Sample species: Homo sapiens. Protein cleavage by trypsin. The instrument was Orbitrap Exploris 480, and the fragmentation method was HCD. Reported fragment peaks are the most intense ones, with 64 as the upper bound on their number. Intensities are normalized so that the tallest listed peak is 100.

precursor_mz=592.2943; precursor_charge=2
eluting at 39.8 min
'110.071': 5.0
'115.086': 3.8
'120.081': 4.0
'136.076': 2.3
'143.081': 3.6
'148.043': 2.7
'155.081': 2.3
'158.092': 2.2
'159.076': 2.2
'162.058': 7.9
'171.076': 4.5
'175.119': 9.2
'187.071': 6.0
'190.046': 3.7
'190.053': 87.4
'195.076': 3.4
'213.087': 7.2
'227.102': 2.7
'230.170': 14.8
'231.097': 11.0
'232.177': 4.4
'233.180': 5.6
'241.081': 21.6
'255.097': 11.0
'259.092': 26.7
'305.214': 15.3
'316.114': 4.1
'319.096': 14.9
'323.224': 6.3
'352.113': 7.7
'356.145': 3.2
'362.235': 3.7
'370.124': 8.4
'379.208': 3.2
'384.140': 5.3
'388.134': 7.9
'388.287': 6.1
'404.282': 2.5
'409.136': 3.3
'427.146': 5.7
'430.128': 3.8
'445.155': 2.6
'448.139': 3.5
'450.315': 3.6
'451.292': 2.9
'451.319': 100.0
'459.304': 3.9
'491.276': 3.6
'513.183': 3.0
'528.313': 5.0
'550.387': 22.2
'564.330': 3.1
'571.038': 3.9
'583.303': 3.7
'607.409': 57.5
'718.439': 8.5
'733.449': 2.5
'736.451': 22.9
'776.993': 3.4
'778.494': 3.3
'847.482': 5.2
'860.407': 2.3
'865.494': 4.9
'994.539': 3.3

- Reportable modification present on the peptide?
  Yes. Mods: acetylation on the N-terminus, oxidation on M1 and a TMTpro tag on K7.

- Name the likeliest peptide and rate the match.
  [Acetyl]-M[Oxidation]EEEGVK[TMTpro] [99%]

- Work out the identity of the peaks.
  y1 451.319, b1 190.053, y3 607.409, int EE 259.092, y4 736.451, y2 550.387, int EE-H2O 241.081, whole tag 305.214, b2 319.096, int EE-CO 231.097, b2-CH4SO 255.097, y4-H2O 718.439, int EEE-H2O 370.124, int EEE 388.134, a1 162.058, int EG 187.071, b3-CH4SO 384.140, y5-H2O 847.482, y5 865.494, int EEG 316.114, b3-H2O 430.128, b3 448.139, y6 994.539, b4-CH4SO 513.183, int EEEG 445.155, int EG-CO 159.076

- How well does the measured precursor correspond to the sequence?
  The computed m/z is 592.2954; the error is therefore -1.9 ppm.

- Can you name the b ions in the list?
  b1, b2 and b3.